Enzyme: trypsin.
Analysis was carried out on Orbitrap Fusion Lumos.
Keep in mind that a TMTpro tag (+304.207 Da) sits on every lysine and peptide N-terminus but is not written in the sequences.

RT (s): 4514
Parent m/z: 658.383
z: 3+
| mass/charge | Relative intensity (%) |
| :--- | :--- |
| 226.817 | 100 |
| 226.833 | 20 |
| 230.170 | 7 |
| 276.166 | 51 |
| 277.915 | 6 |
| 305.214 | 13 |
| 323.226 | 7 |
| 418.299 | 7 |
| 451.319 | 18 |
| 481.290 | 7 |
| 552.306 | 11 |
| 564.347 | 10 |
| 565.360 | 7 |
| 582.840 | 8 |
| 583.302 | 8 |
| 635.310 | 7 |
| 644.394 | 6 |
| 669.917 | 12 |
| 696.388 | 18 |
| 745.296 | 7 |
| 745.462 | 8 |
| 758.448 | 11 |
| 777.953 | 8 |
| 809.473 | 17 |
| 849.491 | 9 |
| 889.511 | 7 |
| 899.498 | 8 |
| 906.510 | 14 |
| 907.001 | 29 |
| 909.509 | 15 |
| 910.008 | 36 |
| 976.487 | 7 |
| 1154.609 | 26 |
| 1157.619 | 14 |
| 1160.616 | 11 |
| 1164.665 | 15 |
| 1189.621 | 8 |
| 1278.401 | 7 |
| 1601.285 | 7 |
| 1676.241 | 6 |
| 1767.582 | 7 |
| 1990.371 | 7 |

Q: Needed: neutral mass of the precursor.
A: That works out to 1972.127 Da: (m/z − 1.00728) × 3.

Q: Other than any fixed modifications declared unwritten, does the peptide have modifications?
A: No, none.

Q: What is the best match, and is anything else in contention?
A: DYLIPKPFDTR [near certain]

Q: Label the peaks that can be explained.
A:
y2 276.166
whole tag 305.214
y7++ 582.840
b2 583.302
y5 635.310
b6++ 669.917
b3 696.388
b4 809.473
b9++ 849.491
PKPFD internal 889.511
y7 1164.665

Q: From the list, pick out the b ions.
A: b2, b3, b4, b6 and b9.

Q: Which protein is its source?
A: NADP-dependent malic enzyme (B9G79_09885, A0A1Z3N8R4), residues 385 to 395.

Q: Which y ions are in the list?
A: y2, y5 and y7.

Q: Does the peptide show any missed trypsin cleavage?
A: No missed sites.